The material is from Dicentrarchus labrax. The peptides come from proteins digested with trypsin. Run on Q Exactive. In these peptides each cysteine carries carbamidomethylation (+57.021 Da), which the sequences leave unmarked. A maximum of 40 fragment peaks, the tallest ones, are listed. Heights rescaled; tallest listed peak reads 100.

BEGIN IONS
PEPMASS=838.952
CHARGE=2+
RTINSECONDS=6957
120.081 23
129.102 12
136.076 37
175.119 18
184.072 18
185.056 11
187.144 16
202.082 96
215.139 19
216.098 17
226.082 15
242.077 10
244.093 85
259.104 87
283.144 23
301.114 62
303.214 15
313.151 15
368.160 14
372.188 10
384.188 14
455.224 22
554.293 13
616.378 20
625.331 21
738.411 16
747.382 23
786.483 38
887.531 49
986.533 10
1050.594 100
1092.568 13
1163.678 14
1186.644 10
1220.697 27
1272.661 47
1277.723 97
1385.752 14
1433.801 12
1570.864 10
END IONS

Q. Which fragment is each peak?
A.
| m/z | ion |
|---|---|
| 175.119 | y1 |
| 616.378 | y6 |
| 786.483 | y8 |
| 887.531 | y9 |
| 1050.594 | y10 |
| 1163.678 | y11 |
| 1220.697 | y12 |
| 1277.723 | y13 |
| 1433.801 | y15 |
| 244.093 | b2 |
| 301.114 | b3 |
| 226.082 | b2-H2O |
| 216.098 | a2 |
| 136.076 | imm(Y) |

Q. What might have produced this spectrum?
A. NEGVGGIYTGLSAGLLR (very strong)

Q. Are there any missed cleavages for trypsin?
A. No missed cleavages.

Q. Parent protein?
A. Mitochondrial 2-oxoglutarate/malate carrier protein (slc25a11, A0A8P4K1L3), residues 64 to 80.

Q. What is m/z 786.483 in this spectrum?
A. m/z 786.483 represents y8, namely the last 8 residues (GLSAGLLR), charge 1+.